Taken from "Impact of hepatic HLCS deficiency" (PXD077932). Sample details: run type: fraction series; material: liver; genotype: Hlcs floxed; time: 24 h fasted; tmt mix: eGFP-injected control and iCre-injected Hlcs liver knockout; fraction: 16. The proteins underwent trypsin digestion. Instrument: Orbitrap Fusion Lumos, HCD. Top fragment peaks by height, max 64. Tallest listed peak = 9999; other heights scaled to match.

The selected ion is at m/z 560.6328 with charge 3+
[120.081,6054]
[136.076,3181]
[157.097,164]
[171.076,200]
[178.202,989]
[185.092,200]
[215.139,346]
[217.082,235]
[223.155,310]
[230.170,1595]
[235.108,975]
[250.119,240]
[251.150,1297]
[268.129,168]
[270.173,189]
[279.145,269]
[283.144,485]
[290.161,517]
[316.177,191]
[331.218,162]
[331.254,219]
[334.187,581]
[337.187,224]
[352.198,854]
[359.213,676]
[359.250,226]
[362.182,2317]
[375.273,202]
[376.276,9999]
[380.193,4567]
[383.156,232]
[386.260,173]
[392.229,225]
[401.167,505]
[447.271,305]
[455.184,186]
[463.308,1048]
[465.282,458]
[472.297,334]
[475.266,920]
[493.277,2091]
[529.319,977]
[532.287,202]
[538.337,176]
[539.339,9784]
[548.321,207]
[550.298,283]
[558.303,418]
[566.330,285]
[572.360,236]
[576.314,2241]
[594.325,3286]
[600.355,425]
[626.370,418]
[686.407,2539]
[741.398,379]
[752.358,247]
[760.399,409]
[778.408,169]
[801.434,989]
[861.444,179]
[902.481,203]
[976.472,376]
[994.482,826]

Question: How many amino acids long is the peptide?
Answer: Residues: 12.

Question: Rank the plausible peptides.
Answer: EIHLTPSTDFYK[TMT6plex]
Chance of being right: 99%
Alternatives: none in contention

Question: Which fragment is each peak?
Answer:
imm F	120.081
imm Y	136.076
internal PS-CO	157.097
internal PS	185.092
a2	215.139
internal TD	217.082
internal IH-CO	223.155
intact tag	230.170
internal IH	251.150
y2^2+	270.173
b6-H2O^2+	337.187
a3	352.198
y1-NH3	359.250
b3-H2O	362.182
y1	376.276
b3	380.193
internal PSTD	401.167
a4	465.282
b4-H2O	475.266
b4	493.277
y2	539.339
a5	566.330
b5-H2O	576.314
b5	594.325
y3	686.407
b7-H2O	760.399
b7	778.408
y4	801.434
b8-H2O	861.444
y5	902.481
b9-H2O	976.472
b9	994.482

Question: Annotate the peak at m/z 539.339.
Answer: m/z 539.339 represents y2, namely the last 2 residues (YK), charge 1+.

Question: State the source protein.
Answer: Protein transport protein Sec24A (Sec24a, Q3U2P1), residues 660 to 671.

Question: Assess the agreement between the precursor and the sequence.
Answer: Theoretical m/z = 560.6329, thus error = -0.2 ppm.

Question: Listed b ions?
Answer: b3, b4, b5, b7 and b9.